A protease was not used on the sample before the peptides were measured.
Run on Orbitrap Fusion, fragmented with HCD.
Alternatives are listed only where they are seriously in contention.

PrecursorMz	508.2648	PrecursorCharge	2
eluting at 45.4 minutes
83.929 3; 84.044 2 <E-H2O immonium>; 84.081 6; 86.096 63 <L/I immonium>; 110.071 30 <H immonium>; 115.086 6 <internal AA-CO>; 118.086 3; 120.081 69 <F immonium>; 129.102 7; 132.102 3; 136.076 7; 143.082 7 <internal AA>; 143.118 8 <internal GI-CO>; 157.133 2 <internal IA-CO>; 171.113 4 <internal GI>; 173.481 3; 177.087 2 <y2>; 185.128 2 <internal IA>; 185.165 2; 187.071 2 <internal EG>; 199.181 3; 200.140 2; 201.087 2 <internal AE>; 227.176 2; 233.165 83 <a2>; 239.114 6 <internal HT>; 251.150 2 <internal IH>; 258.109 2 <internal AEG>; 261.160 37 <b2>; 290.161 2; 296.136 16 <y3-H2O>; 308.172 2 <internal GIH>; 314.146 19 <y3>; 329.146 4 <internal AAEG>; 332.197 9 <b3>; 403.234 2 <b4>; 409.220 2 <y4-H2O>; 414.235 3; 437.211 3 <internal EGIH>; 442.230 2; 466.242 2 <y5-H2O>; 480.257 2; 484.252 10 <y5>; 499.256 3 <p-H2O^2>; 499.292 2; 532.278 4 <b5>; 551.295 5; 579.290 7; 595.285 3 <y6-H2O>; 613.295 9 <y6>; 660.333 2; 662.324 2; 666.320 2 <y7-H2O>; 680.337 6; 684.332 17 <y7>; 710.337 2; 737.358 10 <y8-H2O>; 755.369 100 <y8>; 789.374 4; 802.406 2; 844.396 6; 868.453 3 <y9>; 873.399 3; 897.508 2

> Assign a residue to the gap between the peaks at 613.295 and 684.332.
Gap: 71.037 | Match: alanine (A) | Residue mass: 71.037

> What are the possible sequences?
FIAAEGIHTG (secure, 99%)